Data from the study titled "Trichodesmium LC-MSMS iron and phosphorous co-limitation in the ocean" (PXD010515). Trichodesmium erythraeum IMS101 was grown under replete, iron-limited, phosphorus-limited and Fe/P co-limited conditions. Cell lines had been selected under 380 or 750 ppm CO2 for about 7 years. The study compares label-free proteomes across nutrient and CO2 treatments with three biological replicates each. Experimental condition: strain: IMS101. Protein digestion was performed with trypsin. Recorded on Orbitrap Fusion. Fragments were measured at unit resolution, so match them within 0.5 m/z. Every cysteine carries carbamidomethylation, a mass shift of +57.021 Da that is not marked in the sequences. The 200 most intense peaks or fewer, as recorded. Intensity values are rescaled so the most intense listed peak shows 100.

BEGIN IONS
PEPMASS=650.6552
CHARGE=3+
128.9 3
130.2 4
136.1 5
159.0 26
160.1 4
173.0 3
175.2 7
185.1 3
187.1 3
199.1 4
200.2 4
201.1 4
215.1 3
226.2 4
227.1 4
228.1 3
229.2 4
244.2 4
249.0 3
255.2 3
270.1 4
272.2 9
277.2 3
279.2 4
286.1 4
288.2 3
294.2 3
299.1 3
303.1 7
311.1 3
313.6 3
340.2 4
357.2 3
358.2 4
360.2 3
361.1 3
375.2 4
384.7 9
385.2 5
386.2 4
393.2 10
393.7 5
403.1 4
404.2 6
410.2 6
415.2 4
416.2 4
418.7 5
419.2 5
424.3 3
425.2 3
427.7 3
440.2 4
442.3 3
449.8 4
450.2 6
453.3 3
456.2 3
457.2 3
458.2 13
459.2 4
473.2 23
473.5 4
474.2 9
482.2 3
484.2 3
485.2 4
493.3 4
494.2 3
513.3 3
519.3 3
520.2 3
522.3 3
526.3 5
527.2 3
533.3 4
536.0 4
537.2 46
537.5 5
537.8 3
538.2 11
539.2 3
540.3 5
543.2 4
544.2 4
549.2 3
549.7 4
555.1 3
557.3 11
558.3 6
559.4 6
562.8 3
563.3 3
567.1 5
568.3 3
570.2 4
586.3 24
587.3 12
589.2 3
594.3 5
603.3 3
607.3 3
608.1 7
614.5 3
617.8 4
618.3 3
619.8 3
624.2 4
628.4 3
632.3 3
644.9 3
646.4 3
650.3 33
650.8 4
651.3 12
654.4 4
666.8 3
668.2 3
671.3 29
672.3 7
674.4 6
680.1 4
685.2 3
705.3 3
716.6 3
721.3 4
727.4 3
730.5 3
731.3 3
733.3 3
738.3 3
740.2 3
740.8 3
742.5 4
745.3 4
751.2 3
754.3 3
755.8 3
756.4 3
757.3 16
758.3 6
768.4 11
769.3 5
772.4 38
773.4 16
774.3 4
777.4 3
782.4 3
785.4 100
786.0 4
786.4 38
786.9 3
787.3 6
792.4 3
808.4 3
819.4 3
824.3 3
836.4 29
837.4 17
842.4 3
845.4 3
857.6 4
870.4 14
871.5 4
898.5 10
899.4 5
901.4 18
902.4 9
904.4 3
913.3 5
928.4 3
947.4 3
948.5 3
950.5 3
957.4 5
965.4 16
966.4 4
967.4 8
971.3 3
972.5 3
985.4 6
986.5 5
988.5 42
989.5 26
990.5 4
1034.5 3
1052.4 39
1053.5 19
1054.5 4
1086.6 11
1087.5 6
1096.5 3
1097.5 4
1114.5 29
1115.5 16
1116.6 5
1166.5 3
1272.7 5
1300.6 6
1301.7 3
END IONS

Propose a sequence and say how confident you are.
SRVDVNNISEWISM(+15.99)QR - 99%

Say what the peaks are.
[(159.0, "immonium W"), (244.2, "b2"), (303.1, "y2"), (393.2, "b7^2"), (450.2, "y3"), (458.2, "b4"), (459.2, "b4 iso1"), (537.2, "y4"), (557.3, "b5"), (671.3, "b6"), (672.3, "b6 iso1"), (757.3, "a7"), (768.4, "b7-17"), (769.3, "b7-17 iso1"), (785.4, "b7"), (836.4, "y6"), (837.4, "y6 iso1"), (898.5, "b8"), (899.4, "b8 iso1"), (965.4, "y7"), (966.4, "y7 iso1"), (985.4, "b9"), (1052.4, "y8"), (1053.5, "y8 iso1"), (1114.5, "b10"), (1115.5, "b10 iso1"), (1300.6, "b11"), (1301.7, "b11 iso1")]

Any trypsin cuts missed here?
Yes, 1: after R2.

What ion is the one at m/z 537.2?
Assignment for m/z 537.2: y4, i.e. the last 4 residues (SMQR), charge 1+.

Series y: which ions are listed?
y2, y3, y4, y6, y7 and y8.

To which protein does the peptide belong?
Sulfotransferase (Tery_3131, Q10ZR3), residues 283 to 298.